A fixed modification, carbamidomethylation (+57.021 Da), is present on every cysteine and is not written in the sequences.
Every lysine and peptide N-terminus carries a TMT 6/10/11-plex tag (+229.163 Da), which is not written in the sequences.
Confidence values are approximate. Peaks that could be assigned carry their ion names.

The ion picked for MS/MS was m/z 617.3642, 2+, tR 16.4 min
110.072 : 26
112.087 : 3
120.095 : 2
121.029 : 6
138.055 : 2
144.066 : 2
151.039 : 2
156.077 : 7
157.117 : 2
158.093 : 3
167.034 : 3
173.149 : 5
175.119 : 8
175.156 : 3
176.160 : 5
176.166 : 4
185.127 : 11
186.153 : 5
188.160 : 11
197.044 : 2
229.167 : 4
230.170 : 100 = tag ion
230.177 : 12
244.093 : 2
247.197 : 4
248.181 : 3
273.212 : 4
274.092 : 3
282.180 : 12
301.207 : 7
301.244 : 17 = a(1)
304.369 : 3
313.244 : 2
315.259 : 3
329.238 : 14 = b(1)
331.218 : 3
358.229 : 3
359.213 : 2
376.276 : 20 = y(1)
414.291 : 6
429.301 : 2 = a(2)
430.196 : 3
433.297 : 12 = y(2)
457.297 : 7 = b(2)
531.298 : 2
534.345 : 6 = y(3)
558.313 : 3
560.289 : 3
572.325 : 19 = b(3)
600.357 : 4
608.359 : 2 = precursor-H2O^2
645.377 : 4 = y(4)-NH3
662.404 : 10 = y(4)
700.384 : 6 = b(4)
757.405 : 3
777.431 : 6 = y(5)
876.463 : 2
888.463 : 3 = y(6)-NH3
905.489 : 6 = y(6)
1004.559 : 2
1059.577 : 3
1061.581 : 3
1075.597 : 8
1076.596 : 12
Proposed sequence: VQDQTGK
P(correct): 0.99
Modifications: only the fixed ones
Elemental formula: C47[13C]8H94N12[15N]2O17
Error: +0.6 ppm
Source protein: DmX-like protein 1 (DMXL1, Q9Y485)
Position in protein: 1172-1178
Protein's organism: Homo sapiens
Order not fixed by the main ion series: none

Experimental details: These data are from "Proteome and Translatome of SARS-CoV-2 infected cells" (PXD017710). This sample is of Homo sapiens origin. Sample conditions: run type: fraction series; material: cells; fraction: 3. Proteins were subjected to digestion with trypsin. MS instrument: Q Exactive HF | fragmentation: HCD.